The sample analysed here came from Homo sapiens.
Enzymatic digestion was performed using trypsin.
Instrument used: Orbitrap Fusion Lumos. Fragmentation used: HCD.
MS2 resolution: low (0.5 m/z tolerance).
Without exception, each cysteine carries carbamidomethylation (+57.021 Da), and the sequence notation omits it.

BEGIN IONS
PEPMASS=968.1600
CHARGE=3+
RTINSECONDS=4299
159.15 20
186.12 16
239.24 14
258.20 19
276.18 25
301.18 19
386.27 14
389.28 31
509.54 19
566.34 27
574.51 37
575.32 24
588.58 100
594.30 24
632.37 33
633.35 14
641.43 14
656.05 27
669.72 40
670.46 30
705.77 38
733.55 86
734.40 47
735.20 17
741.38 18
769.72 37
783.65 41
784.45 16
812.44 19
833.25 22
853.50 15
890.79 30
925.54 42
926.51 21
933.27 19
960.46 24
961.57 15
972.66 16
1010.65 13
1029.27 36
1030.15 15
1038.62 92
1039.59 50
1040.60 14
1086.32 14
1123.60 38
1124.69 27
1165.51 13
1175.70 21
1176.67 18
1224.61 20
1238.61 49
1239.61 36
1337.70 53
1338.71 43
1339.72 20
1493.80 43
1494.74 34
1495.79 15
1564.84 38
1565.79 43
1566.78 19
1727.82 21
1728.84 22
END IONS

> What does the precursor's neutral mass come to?
2901.458 Da; that is (m/z − 1.00728) times 3.

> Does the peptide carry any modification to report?
No.

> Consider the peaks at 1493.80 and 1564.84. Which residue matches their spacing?
Observed 71.04, residue mass 71.04, matched to alanine (A).

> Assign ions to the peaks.
276.18 y2 +EK | 389.28 y3 +L | 575.32 y4 +W | 632.37 y5 +G | 733.55 y6 +T | 960.46 y8 +NI | 1123.60 y9 +Y | 1238.61 y10 +D | 1337.70 y11 +V | 1493.80 y13 +GV | 1564.84 y14 +A | 1727.82 y15 +Y | 933.27 y16++ +H | 186.12 b2 +GK | 386.27 b4 +AE | 594.30 b6 +AH | 741.38 b7 +F | 812.44 b8 +A | 925.54 b9 +L | 1038.62 b10 +I | 1175.70 b11 +H | 588.58 b11++ | 705.77 b13++ +YA | 1565.79 b15 +GV | 783.65 b15++ | 833.25 b16++ +V | 890.79 b17++ +D | 1029.27 b19++ +YN | 258.20 y2-H2O | 239.24 b3-H2O | 566.34 a6 | 1010.65 a10 | 669.72 b12++ or y11++ | 159.15 imm. W | 633.35 y5 M+1 | 734.40 y6 M+1 | 926.51 b9 M+1 | 961.57 y8 M+1 | 1039.59 b10 M+1 | 1124.69 y9 M+1 | 1176.67 b11 M+1 | 1239.61 y10 M+1 | 1494.74 y13 M+1 | 1566.78 b15 M+1 | 1728.84 y15 M+1

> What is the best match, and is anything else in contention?
1) GKAEAHFALIHYAGVVDYNITGWLEK | 90%

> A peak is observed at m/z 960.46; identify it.
Ion: y8. m/z: 960.46. Corresponds to the last 8 residues (NITGWLEK), charge 1+.

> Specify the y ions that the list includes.
y2, y3, y4, y5, y6, y8, y9, y10, y11, y13, y14, y15 and y16.